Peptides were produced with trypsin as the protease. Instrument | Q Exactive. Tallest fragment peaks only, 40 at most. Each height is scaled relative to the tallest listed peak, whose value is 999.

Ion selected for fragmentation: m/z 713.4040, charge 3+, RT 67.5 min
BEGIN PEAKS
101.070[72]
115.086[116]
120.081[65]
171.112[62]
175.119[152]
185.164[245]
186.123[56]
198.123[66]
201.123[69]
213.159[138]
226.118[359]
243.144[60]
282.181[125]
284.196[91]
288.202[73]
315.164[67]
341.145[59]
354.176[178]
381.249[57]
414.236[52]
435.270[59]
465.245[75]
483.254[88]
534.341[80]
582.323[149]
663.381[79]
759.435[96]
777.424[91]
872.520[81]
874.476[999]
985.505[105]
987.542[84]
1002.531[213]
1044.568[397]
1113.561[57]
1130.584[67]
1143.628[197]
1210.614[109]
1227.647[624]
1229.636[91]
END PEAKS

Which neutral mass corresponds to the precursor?
2137.190 Da, from (m/z − 1.00728) × 3.

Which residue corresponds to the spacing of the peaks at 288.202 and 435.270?
The distance between the peaks is 147.068, which fits the residue mass of phenylalanine (F), 147.068.

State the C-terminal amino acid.
Arginine (R)

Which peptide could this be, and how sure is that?
VLSVGGSIVVPQQPNEVFLR
Posterior probability: 99%
Could also be: none close

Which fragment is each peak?
101.070 = Imm-Q | 120.081 = Imm-F | 175.119 = y1 | 185.164 = a2 | 198.123 = int. PQ-CO | 201.123 = int. LS | 213.159 = b2 | 226.118 = int. PQ | 282.181 = b3-H2O | 288.202 = y2 | 315.164 = int. GGSI | 341.145 = int. PNE | 354.176 = int. PQQ | 381.249 = b4-H2O | 435.270 = y3 | 534.341 = y4 | 582.323 = b7-H2O | 663.381 = y5 | 777.424 = y6 | 874.476 = y7 | 985.505 = y8-NH3 | 1002.531 = y8 | 1113.561 = y9-NH3 | 1130.584 = y9 | 1210.614 = y10-NH3 | 1227.647 = y10
Probably co-isolated: IGIVGDITQIEIR, 2+, precursor 713.92. Ions: 171.112 = b2 | 284.196 = b3 | 759.435 = y6 | 872.520 = y7 | 987.542 = y8 | 1044.568 = y9 | 1143.628 = y10